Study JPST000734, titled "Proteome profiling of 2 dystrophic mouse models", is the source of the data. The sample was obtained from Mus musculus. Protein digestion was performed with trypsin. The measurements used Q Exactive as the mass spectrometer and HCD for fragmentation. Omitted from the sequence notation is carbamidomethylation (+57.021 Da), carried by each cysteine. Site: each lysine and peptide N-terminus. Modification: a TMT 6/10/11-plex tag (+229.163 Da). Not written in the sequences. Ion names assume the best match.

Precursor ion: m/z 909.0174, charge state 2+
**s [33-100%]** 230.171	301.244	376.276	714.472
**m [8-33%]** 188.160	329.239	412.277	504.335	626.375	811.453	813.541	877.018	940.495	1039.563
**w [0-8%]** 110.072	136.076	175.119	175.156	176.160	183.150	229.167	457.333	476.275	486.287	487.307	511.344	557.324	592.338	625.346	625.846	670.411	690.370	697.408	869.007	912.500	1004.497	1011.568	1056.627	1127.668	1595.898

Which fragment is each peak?
| m/z | ion |
|---|---|
| 376.276 | y1 |
| 504.335 | y2 |
| 714.472 | y4 |
| 813.541 | y5 |
| 1056.627 | y7 |
| 1127.668 | y8 |
| 329.239 | b1 |
| 476.275 | b2 |
| 690.370 | b4 |
| 1004.497 | b7 |
| 487.307 | y2-NH3 |
| 412.277 | b2-CH4SO |
| 511.344 | b3-CH4SO |
| 626.375 | b4-CH4SO |
| 697.408 | b5-CH4SO |
| 811.453 | b6-CH4SO |
| 940.495 | b7-CH4SO |
| 1039.563 | b8-CH4SO |
| 301.244 | a1 |
| 877.018 | precursor-CH4SO(2+) |
| 230.171 | intact tag |

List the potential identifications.
VM[Oxidation]VDANEVPIQK (very strong)

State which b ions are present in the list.
b1, b2, b4 and b7.

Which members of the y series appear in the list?
y1, y2, y4, y5, y7 and y8.